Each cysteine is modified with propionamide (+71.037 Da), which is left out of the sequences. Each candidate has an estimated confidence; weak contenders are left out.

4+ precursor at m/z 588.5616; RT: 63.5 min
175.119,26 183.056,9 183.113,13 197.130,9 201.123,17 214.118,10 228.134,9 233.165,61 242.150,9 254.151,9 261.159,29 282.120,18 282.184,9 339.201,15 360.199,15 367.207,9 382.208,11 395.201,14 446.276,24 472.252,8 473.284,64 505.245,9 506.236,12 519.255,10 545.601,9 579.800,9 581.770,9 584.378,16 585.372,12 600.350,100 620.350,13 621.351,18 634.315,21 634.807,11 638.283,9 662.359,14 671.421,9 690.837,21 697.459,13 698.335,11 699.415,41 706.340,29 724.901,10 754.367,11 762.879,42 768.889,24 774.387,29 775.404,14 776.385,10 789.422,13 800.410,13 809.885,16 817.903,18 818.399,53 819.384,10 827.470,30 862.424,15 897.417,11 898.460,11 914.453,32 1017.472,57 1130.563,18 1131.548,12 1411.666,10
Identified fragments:
175.119	y1+ +R
360.199	y3+ +NA
473.284	y4+ +L
774.387	y6+ +WD
1017.472	y8+ +NE
1130.563	y9+ +I
634.315	y10++ +H
1411.666	y12+ +GS
706.340	y12++
762.879	y13++ +I
446.276	b4+
600.350	b6+ +PG
699.415	b7+ +V
827.470	b8+ +Q
724.901	b14++
789.422	b15++ +E
754.367	y13-NH3++
817.903	y14-H2O++
818.399	y14-NH3++
282.184	b3-NH3+
671.421	a7+
228.134	int. VQ
242.150	int. QI
254.151	int. PGV
282.120	int. GSH
382.208	int. PGVQ
395.201	int. IGSH
Leading candidate: KLGFPGVQIGSHINEWDLNAR (firm, 99%)
Formula: C106H163N31O30 | Calculated mass: 2350.2182 Da | Cleavages seen: 13 of 20 | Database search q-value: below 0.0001 | Taxon: Bos taurus | Precursor neutral mass: 2350.217 Da | Order not fixed by the main ion series: K1-F4, P5-G6, G10-S11, W16-D17, N19-A20

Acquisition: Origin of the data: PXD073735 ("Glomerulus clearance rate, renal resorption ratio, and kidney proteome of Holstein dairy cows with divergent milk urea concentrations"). The sample comes from Bos taurus. Conditions of this sample: strain: German Holstein; material: kidney cortex and medulla; medium: total mixed ration, 15% crude protein. The enzyme used for digestion was trypsin. These spectra were measured on Q Exactive HF.